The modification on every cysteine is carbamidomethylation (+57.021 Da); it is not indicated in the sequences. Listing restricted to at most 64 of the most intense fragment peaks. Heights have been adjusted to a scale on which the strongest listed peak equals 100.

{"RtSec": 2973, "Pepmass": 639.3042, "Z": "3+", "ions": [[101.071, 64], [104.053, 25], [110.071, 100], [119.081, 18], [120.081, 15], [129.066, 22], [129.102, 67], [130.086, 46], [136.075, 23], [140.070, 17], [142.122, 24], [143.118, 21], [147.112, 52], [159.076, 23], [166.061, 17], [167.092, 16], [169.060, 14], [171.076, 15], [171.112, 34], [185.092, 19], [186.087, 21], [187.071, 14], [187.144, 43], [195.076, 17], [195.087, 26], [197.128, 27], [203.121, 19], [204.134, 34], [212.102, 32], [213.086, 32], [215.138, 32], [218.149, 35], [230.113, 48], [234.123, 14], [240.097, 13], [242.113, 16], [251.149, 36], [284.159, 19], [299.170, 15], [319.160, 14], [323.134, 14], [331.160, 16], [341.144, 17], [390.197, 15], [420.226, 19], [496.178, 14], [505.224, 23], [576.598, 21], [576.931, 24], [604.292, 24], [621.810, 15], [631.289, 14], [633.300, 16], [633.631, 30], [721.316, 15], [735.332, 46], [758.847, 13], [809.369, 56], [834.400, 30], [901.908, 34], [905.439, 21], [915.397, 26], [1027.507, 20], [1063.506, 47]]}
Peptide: LGQTQQTMLGHDADAMAK, very strong
Chemical formula: C78H130N24O28S2
Monoisotopic mass: 1914.8928 Da
Share of listed intensity explained: 39%
Bond coverage: 9 of 17
Protein match: Transketolase (bma-tkt-1, A0A0K0IYT1)
Position in protein: 181-198
Protein's organism: Brugia malayi
Order not fixed by the main ion series: Q5-L9, G10-H11, D12-D14, A15-M16
Fragment ions:
y1 147.112
y2 218.149
y4 420.226
y7 721.316
y9 915.397
y14++ 758.847
y15++ 809.369
y17++ 901.908
b2 171.112
b3 299.170
y1-H2O 129.102
y1-NH3 130.086
a2 143.118
prec-H2O+++ 633.300
prec-NH3+++ 633.631
immonium Q 101.071
immonium M 104.053
immonium H 110.071

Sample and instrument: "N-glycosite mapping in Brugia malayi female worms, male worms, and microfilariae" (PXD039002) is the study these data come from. The biological source of the sample is Brugia malayi. Sample details: material: microfilariae; time: microfilariae; treatment: PNGase F deglycosylation in 18O water; extract: total tryptic peptides (no enrichment). Proteolysis: trypsin. Instrument: Q Exactive, HCD.